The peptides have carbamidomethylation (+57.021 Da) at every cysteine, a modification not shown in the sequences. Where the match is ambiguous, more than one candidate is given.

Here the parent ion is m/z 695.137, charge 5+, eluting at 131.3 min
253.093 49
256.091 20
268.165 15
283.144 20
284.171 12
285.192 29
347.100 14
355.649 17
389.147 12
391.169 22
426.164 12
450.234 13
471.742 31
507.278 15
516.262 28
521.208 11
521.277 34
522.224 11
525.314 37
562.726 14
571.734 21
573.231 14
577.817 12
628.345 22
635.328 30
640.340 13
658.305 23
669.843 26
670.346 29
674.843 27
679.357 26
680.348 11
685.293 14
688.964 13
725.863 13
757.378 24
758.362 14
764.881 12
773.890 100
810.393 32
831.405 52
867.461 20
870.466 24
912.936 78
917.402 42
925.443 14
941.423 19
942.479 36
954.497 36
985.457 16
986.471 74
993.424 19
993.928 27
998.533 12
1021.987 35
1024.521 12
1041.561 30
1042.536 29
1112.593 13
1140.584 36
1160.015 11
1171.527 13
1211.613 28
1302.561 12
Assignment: (+43.01)-LKYQHTGAVLDCAFYDPTHAWSGGLDHQLK (99%)
Theoretical neutral mass: 3470.6466 Da; Matched intensity: 56%; Bond coverage: 17 of 29; Protein: Mitotic checkpoint protein BUB3 (BUB3, O43684); Residues: 51-80; Organism: Homo sapiens; Order not shown by the fragments: L1-K2, Y3-A8, P17-T18, G23-L25, H27-K30
What each peak is:
253.093 49 int DH
256.091 20 ?
268.165 15 b_2-NH3
283.144 20 ?
284.171 12 ?
285.192 29 b_2
347.100 14 int DCA
355.649 17 ?
389.147 12 int LDC
391.169 22 ?
426.164 12 int FYD
450.234 13 y_12+++
471.742 31 b_8++
507.278 15 ?
516.262 28 y_14+++
521.208 11 ?
521.277 34 b_9++
522.224 11 ?
525.314 37 y_4
562.726 14 ?
571.734 21 ?
573.231 14 ?
577.817 12 b_10++
628.345 22 ?
635.328 30 b_11++
640.340 13 y_5
658.305 23 ?
669.843 26 ?
670.346 29 ?
674.843 27 y_12++
679.357 26 ?
680.348 11 ?
685.293 14 ?
688.964 13 ?
725.863 13 ?
757.378 24 ?
758.362 14 ?
764.881 12 y_14-H2O++
773.890 100 y_14++
810.393 32 ?
831.405 52 y_15++
867.461 20 y_8
870.466 24 ?
912.936 78 y_16++
917.402 42 ?
925.443 14 b_8-NH3
941.423 19 ?
942.479 36 b_8
954.497 36 y_9
985.457 16 ?
986.471 74 y_17++
993.424 19 ?
993.928 27 ?
998.533 12 ?
1021.987 35 y_18++
1024.521 12 b_9-NH3
1041.561 30 ?
1042.536 29 ?
1112.593 13 ?
1140.584 36 y_10
1160.015 11 ?
1171.527 13 ?
1211.613 28 y_11
1302.561 12 ?

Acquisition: Derived from Homo sapiens. Recorded for this sample: strain: LoVo. Proteins were digested with trypsin. Ions fragmented via HCD.